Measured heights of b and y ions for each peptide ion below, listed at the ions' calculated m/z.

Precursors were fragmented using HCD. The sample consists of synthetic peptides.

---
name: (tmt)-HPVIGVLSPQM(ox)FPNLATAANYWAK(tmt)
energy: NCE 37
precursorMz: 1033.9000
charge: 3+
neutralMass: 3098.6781
mass_to_charge: [282.179, 338.721, 367.229, 376.276, 416.766, 447.313, 464.282, 473.308, 516.824, 563.350, 565.350, 629.379, 633.392, 676.434, 702.897, 733.456, 776.431, 796.456, 832.524, 881.979, 910.498, 938.521, 945.608, 981.536, 1032.640, 1052.573, 1153.620, 1224.657, 1257.752, 1337.741, 1404.787, 1451.784, 1548.837, 1551.855]
rel_int: [2.0, 4.0, 100.0, 55.0, 18.0, 49.0, 4.0, 12.0, 14.0, 25.0, 6.0, 14.0, 42.0, 32.0, 10.0, 26.0, 2.0, 21.0, 41.0, 3.0, 20.0, 2.0, 39.0, 26.0, 45.0, 16.0, 23.0, 17.0, 7.0, 4.0, 3.0, 3.0, 9.0, 3.0]
ion: ["b3 2+", "b4 2+", "b1", "y1", "b6 2+", "y2", "b2", "b7 2+", "b8 2+", "b3", "b9 2+", "b10 2+", "y3", "b4", "b11 2+", "b5", "b12 2+", "y4", "b6", "b14 2+", "y5", "b15 2+", "b7", "y6", "b8", "y7", "y8", "y9", "b10", "y10", "b11", "y11", "y12", "b12"]

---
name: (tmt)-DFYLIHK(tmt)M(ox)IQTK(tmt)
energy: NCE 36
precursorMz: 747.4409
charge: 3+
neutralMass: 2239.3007
mass_to_charge: [345.197, 376.276, 477.323, 492.266, 605.382, 611.883, 655.329, 680.413, 688.411, 718.466, 736.955, 768.413, 865.501, 881.497, 882.500, 948.563, 1018.556]
rel_int: [56.2, 50.0, 37.5, 37.5, 43.8, 12.5, 68.8, 12.5, 62.5, 31.2, 6.2, 100.0, 6.2, 81.2, 31.2, 12.5, 25.0]
ion: ["b1", "y1", "y2", "b2", "y3", "y6 2+", "b3", "y7 2+", "b7 2+", "y4", "y8 2+", "b4", "y5", "b5", "b10 2+", "y11 2+", "b6"]

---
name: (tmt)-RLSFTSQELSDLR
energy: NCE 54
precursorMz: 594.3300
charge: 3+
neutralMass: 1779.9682
mass_to_charge: [175.119, 193.639, 250.181, 288.203, 293.697, 367.232, 386.271, 403.230, 417.755, 461.271, 490.262, 499.355, 525.301, 589.822, 603.346, 733.456, 921.536]
rel_int: [75.0, 12.0, 2.0, 100.0, 5.0, 1.0, 9.0, 2.0, 3.0, 4.0, 3.0, 2.0, 2.0, 1.0, 3.0, 1.0, 1.0]
ion: ["y1", "b1 2+", "b2 2+", "y2", "b3 2+", "b4 2+", "b1", "y3", "b5 2+", "b6 2+", "y4", "b2", "b7 2+", "b8 2+", "y5", "b4", "b6"]

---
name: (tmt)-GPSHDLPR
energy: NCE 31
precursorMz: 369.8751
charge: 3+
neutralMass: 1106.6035
mass_to_charge: [175.119, 272.172, 287.192, 304.671, 319.174, 362.185, 362.690, 384.244, 385.256, 411.217, 418.727, 471.276, 500.283, 637.342, 724.374]
rel_int: [34.0, 38.0, 52.0, 11.0, 20.0, 43.0, 15.0, 7.0, 73.0, 3.0, 6.0, 100.0, 79.0, 7.0, 5.0]
ion: ["y1", "y2", "b1", "b4 2+", "y5 2+", "b5 2+", "y6 2+", "b2", "y3", "y7 2+", "b6 2+", "b3", "y4", "y5", "y6"]

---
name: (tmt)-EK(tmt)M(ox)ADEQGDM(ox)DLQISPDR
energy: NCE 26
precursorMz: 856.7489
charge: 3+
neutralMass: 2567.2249
mass_to_charge: [175.119, 387.199, 474.231, 525.289, 587.315, 589.810, 653.839, 739.864, 828.457, 870.895, 1048.008, 1091.524]
rel_int: [42.8, 14.3, 28.6, 100.0, 14.3, 28.6, 28.6, 57.1, 57.1, 57.1, 14.3, 28.6]
ion: ["y1", "y3", "y4", "b5 2+", "y5", "b6 2+", "b7 2+", "b9 2+", "y7", "b11 2+", "b14 2+", "b15 2+"]

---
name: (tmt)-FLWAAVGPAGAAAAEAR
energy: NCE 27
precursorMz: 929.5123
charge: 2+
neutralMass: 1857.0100
mass_to_charge: [175.119, 246.156, 375.199, 377.239, 446.236, 490.323, 517.273, 588.310, 676.402, 716.369, 747.439, 818.476, 884.458, 917.545, 941.480, 974.566, 1040.548, 1111.585, 1142.656, 1182.623, 1270.715, 1368.702, 1481.786, 1483.826, 1612.869]
rel_int: [13.0, 36.0, 2.0, 48.0, 4.0, 66.0, 4.0, 4.0, 45.0, 6.0, 45.0, 53.0, 39.0, 76.0, 100.0, 32.0, 28.0, 29.0, 3.0, 33.0, 4.0, 24.0, 11.0, 2.0, 5.0]
ion: ["y1", "y2", "y3", "b1", "y4", "b2", "y5", "y6", "b3", "y8", "b4", "b5", "y10", "b6", "y11", "b7", "y12", "y13", "b9", "y14", "b11", "y15", "y16", "b14", "b15"]

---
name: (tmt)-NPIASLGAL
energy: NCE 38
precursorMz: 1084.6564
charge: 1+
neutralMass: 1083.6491
mass_to_charge: [344.213, 441.266, 554.350, 625.387, 712.419, 825.503, 882.525, 953.562]
rel_int: [100.0, 41.0, 51.0, 40.0, 32.0, 5.0, 12.0, 4.0]
ion: ["b1", "b2", "b3", "b4", "b5", "b6", "b7", "b8"]